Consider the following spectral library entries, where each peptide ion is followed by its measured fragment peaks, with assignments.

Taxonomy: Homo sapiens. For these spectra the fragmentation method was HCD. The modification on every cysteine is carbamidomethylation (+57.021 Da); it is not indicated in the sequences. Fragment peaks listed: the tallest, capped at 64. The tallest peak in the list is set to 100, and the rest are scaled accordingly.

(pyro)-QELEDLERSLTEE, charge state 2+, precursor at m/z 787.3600
> 120.080	16.5
> 122.026	9.8
> 126.091	9.0
> 130.050	29.6 "y1-H2O"
> 148.060	58.3 "y1"
> 166.085	10.1
> 168.064	8.2
> 168.101	7.6
> 180.101	22.8
> 185.091	8.5
> 197.037	20.4
> 203.101	58.5 "internal TE-CO"
> 204.085	9.9
> 213.086	17.9 "a2"
> 217.117	9.7
> 231.096	71.5 "internal TE"
> 241.081	51.5 "b2"
> 243.133	40.8 "internal EL"
> 259.091	100.0 "y2-H2O"
> 277.102	17.3 "y2"
> 285.122	26.4
> 287.101	34.0
> 287.133	7.8
> 291.168	16.9
> 293.186	9.7
> 303.133	31.1
> 303.169	16.4
> 326.170	22.7 "a3"
> 333.143	19.6
> 354.164	47.7 "b3"
> 354.278	9.2
> 358.158	35.0 "internal LED"
> 359.120	13.0
> 373.291	10.2
> 378.150	22.9 "y3"
> 419.187	7.1
> 431.144	23.7
> 483.206	9.1 "b4"
> 551.307	54.6
> 598.235	29.3 "b5"
> 611.351	35.0
> 653.279	23.4
> 658.266	18.1
> 702.254	44.4
> 727.340	39.6
> 734.367	25.5 "y6"
> 769.307	8.1
> 797.413	9.8
> 863.412	34.6 "y7"
> 926.454	9.3
> 976.496	26.3 "y8"
> 996.463	20.5 "b8"
> 1065.468	7.6 "b9-H2O"
> 1073.499	15.1 "y9-H2O"
> 1083.489	22.7 "b9"
> 1091.515	46.4 "y9"
> 1092.535	17.3
> 1168.588	40.8 "a10"
> 1196.569	44.1 "b10"
> 1253.601	17.4
> 1269.626	9.3 "a11"
> 1279.616	32.1 "b11-H2O"
> 1297.621	24.5 "b11"
> 1426.672	15.4 "b12"
How sure: 0.99

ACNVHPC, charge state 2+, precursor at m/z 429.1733
> 70.066	17.5 "imm P"
> 71.403	1.6
> 72.081	2.2 "imm V"
> 75.000	2.0
> 86.097	10.2
> 87.056	12.9 "imm N"
> 88.871	1.5
> 89.072	84.0
> 91.058	6.8
> 93.607	1.7
> 98.985	35.0
> 110.072	22.9 "imm H"
> 113.553	1.5
> 115.087	29.0
> 116.016	2.2
> 126.056	1.6
> 129.102	2.7
> 133.043	18.2 "imm C(cam)"
> 138.066	2.1
> 141.065	2.1
> 149.045	1.8
> 167.056	2.2
> 175.408	1.8
> 179.048	14.3 "y1"
> 198.022	3.6
> 204.080	30.2 "a2"
> 204.131	2.0
> 208.953	26.2
> 215.048	32.0
> 227.101	2.3
> 232.075	35.5 "b2"
> 235.119	3.2 "internal HP"
> 275.080	6.8 "internal CN"
> 276.101	100.0 "y2"
> 278.932	7.0
> 279.942	2.0
> 316.140	2.6
> 318.922	2.4
> 333.166	16.0
> 346.118	4.1 "b3"
> 351.178	42.9 "internal NVH"
> 359.029	30.3
> 362.180	2.1
> 374.150	2.9 "internal CNV"
> 384.649	1.9
> 385.141	7.5 "y6-NH3++"
> 393.655	20.3 "y6++"
> 395.150	5.9 "y3-H2O"
> 411.848	7.3
> 413.162	17.4 "y3"
> 419.315	4.0
> 436.195	1.8
> 511.207	10.1 "internal CNVH"
> 512.221	7.2
> 522.214	3.5
> 554.249	2.8
> 609.244	3.9 "y5-NH3"
> 626.273	47.2 "y5"
> 637.237	3.3
> 786.301	9.8 "y6"
How sure: 0.99

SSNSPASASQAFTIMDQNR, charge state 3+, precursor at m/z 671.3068
> 111.202	3.9
> 111.209	3.0
> 120.080	34.7 "imm F"
> 129.065	3.4
> 136.075	2.3
> 141.102	2.6 "internal PA-CO"
> 144.170	2.3
> 146.430	2.0
> 147.076	2.4 "a2"
> 169.097	2.5 "internal PA"
> 169.133	3.1
> 175.071	5.3 "b2"
> 175.118	14.7 "y1"
> 176.532	2.3
> 187.143	7.0 "internal TI-CO"
> 202.081	12.3 "internal SN"
> 215.140	3.9 "internal TI"
> 231.111	3.8
> 236.473	2.6
> 238.118	4.4 "internal SPA-H2O"
> 256.129	6.6 "internal SPA"
> 266.056	2.9
> 289.160	4.4 "y2"
> 331.122	3.8
> 332.645	3.1
> 342.012	3.1
> 358.135	12.6 "b4-H2O"
> 361.026	3.7
> 363.022	5.6
> 376.145	14.6 "b4"
> 382.181	3.8
> 400.194	6.3 "y3-NH3"
> 417.219	52.1 "y3"
> 515.219	6.3 "y4-NH3"
> 532.244	38.9 "y4"
> 581.781	4.1
> 663.286	100.0 "y5"
> 665.279	4.7
> 702.294	4.0 "b8"
> 776.372	25.1 "y6"
> 877.414	23.9 "y7"
> 982.220	4.1
> 1006.472	7.5 "y8-H2O"
> 1007.040	4.1
> 1024.492	4.8 "y8"
> 1025.494	6.8
> 1524.878	5.0
How sure: 0.99